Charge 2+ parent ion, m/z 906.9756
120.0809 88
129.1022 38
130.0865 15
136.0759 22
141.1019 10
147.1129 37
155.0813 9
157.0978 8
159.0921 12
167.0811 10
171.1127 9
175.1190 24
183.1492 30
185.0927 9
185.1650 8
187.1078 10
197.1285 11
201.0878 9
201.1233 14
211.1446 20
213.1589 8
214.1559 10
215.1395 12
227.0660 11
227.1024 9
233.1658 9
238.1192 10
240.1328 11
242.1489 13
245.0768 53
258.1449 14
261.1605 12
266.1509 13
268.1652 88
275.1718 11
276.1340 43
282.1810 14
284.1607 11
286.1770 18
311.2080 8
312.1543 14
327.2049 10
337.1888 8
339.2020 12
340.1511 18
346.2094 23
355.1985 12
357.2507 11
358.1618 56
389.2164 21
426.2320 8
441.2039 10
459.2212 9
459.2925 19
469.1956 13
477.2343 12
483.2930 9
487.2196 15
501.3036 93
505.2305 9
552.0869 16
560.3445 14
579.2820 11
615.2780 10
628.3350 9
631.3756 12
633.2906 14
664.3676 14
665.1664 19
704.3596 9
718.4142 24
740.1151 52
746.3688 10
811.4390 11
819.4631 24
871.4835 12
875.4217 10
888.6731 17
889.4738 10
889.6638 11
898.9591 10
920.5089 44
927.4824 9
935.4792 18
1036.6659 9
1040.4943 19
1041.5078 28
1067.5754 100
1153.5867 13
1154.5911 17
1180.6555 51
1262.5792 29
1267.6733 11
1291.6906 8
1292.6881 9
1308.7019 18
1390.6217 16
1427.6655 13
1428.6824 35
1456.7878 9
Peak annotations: y1 = 147.11, y2 = 275.17, y3 = 346.21, y4 = 459.29, y5 = 560.34, y6 = 631.38, y7 = 718.41, y8 = 819.46, y9 = 920.51, y10 = 1067.58, y11 = 1180.66, y12 = 1308.70, b2 = 245.08, b3 = 358.16, b4 = 505.23, b5 = 633.29, b6 = 746.37, y1-H2O = 129.10, y1-NH3 = 130.09, y2-NH3 = 258.14, y12-NH3 = 1291.69, b2-H2O = 227.07, b3-H2O = 340.15, b4-H2O = 487.22, b5-H2O = 615.28, b7-H2O = 875.42, a4 = 477.23, int. ATL-H2O = 268.17, int. ATL = 286.18, int. LFQ = 389.22, immonium F = 120.08, y12-NH3+i = 1292.69
Best match: EDLFQIFTTSATLAQK (prob. 0.99)
Calculated monoisotopic mass: 1811.9305 Da; Error: +3.4 ppm; Species: Mus musculus; Observed mass: 1811.937 Da

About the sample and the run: Sample organism: Mus musculus. Peptides were generated by digestion with trypsin. Precursors were fragmented using HCD; instrument: Q Exactive HF.